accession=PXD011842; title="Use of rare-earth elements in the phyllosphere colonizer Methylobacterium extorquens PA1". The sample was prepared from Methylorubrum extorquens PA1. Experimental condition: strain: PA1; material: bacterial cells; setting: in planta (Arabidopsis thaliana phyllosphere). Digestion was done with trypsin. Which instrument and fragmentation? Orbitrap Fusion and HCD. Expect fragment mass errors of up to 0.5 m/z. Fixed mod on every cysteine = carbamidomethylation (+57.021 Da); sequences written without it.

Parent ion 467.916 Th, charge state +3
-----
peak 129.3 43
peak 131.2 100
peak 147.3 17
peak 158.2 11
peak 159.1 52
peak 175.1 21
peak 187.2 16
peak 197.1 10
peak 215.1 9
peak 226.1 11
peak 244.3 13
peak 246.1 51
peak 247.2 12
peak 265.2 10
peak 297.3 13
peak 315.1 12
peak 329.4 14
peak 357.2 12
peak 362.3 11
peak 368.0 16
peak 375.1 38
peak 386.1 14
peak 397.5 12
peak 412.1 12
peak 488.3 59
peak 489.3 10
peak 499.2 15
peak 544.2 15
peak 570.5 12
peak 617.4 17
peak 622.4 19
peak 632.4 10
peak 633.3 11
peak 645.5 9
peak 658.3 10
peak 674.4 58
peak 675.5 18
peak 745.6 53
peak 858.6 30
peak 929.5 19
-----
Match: SAADKALAGEIEAR (very high)
Cleavages seen: 11 of 13; Measured neutral mass: 1400.726 Da
Identified fragments: 131.2 a2 | 488.3 y4 | 674.4 y6 | 745.6 y7 | 159.1 b2 | 246.1 y2 | 375.1 y3 | 175.1 y1 | 929.5 y9 | 622.4 y12++ | 675.5 y6 isotope | 617.4 y5 | 544.2 b6 | 329.4 b7++ | 357.2 y3-H2O | 658.3 y13++ | 489.3 y4 isotope